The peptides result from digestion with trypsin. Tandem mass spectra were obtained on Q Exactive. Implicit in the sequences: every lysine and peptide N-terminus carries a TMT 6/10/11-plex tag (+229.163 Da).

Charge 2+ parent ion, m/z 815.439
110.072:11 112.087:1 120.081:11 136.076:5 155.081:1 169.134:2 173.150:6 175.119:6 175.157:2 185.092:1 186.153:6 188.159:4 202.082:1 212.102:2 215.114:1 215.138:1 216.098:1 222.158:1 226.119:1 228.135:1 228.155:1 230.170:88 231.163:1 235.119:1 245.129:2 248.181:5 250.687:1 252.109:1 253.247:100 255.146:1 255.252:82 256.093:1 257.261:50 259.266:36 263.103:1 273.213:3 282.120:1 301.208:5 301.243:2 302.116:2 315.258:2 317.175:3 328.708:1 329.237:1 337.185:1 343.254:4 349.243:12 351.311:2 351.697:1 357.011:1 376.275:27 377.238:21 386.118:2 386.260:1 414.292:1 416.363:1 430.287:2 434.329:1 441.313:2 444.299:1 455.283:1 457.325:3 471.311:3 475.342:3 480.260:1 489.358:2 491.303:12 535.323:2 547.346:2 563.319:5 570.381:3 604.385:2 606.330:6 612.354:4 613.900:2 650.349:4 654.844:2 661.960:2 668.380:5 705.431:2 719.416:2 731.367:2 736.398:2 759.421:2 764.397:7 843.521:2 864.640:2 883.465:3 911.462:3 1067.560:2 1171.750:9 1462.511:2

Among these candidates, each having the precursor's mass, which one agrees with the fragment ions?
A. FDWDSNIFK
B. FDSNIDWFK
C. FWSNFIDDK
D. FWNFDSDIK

C, FWSNFIDDK. b and y ions matched: 2 for A, 2 for B, 10 for C and 6 for D.

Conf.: almost certain
Assignments: imm(F) (120.081), whole tag (230.170), a1 (349.243), y4-NH3 2+ (351.697), y1 (376.275), b1 (377.238), y2 (491.303), a2 (535.323), b2 (563.319), y3 (606.330), b3 (650.349), y4 (719.416), a4 (736.398), b4 (764.397), a5 (883.465), b5 (911.462), y7 (1067.560)